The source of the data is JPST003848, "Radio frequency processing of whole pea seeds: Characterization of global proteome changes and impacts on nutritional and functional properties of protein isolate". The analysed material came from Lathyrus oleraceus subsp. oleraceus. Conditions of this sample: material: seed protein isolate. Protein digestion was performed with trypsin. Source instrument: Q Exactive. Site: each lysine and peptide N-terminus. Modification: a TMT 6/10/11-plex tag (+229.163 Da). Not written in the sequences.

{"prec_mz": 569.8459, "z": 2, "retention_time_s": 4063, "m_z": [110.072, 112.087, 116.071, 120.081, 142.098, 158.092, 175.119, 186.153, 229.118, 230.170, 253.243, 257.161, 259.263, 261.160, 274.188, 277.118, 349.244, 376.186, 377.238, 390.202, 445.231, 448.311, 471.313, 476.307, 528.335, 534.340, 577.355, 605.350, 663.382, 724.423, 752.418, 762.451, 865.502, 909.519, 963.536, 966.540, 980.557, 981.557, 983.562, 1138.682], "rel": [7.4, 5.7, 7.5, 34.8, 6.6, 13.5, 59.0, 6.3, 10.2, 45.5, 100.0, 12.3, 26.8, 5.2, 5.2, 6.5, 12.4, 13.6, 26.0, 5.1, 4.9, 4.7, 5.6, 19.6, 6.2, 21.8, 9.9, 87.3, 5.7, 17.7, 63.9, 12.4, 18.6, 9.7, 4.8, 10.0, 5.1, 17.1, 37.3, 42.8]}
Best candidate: FVEFLVR - 99%
Mods: only the fixed ones
Precursor mass error: +2.0 ppm
Bond coverage: 6 of 6
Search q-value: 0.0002
Source protein: Importin subunit alpha (KIW84_014366, A0A9D5BN01)
Species: Pisum sativum
Measured neutral mass: 1137.677 Da
Fragment ions: {"112.09": "R-17 immonium", "120.08": "F immonium", "158.09": "y1-17", "175.12": "y1", "229.12": "int VE", "230.17": "whole tag", "257.16": "y2-17", "261.16": "int FL", "274.19": "y2", "277.12": "int EF", "349.24": "a1", "376.19": "int VEF", "377.24": "b1", "390.20": "int EFL", "448.31": "a2", "476.31": "b2", "534.34": "y4", "577.36": "a3", "605.35": "b3", "663.38": "y5", "724.42": "a4", "752.42": "b4", "762.45": "y6", "865.50": "b5", "1138.68": "prec"}